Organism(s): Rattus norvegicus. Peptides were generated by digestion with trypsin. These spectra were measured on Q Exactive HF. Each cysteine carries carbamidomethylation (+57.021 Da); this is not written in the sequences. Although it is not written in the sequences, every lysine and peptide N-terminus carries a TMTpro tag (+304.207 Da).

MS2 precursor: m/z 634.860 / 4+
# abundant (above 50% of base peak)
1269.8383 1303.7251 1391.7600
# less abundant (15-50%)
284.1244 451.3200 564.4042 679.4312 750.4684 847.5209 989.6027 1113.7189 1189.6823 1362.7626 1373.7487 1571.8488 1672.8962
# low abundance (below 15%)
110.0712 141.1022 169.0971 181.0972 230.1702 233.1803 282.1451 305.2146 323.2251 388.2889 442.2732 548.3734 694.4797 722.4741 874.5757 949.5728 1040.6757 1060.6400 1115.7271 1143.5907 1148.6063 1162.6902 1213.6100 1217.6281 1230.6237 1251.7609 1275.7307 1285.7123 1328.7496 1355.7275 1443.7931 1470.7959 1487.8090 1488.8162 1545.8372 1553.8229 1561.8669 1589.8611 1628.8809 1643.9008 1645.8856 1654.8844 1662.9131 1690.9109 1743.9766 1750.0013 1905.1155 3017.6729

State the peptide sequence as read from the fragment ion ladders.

Converting the precursor at m/z 634.860 (4+) to neutral mass gives 2535.411 Da.

y ladder as read from the C-terminus, with water plus a proton (19.018) as the base:
y1 451.3200: +432.3022 = K(+304.21)
y2 564.4042: +113.0842 = L/I
y3 679.4312: +115.0270 = perhaps D
y4 750.4684: +71.0372 = A
y5 847.5209: +97.0525 = P
What remains between the final y ion and the whole peptide (MH+)? 1688.90 = an unassigned stretch

b ladder, read from the N-terminal end, beginning with a proton (1.007):
b1 442.2732: +441.2659 = H with the terminal +304.21
b2 874.5757: +432.3025 = K(+304.21)
b3 989.6027: +115.0270 = D
b4 1060.6400: +71.0373 = A
b5 1189.6823: +129.0423 = E
b6 1303.7251: +114.0428 = N
b8 1487.8090: +184.0839 = possibly P + S

b 1487.8090 plus y 847.5209 differs from the neutral mass plus two protons by 202.10 = possibly A + M, or T + T

What the steps support is HKDAEN<gap 184.0839><gap 202.10>PA<gap 115.0270>LK; they leave the rest open. Mass does not tell L from I, so L stands for either.

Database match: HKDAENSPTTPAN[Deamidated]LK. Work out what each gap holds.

The gap of 184.0839 is SP, calculated 184.085.
The gap of 202.10 is TT, calculated 202.095.
The gap of 115.0270 is N[Deamidated], calculated 115.027.
Whole peptide: calculated 2535.411 Da, measured 2535.411.

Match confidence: 0.99
Peak annotations: 451.3200 y1; 564.4042 y2; 679.4312 y3; 750.4684 y4; 847.5209 y5; 442.2732 b1; 874.5757 b2; 989.6027 b3; 1060.6400 b4; 1189.6823 b5; 1303.7251 b6; 1487.8090 b8; 1285.7123 b6-H2O; 1470.7959 b8-NH3; 1275.7307 a6; 141.1022 internal PA-CO; 169.0971 internal PA; 284.1244 internal PAN[Deamidated]; 110.0712 imm(H); 305.2146 intact tag; 1488.8162 b8+i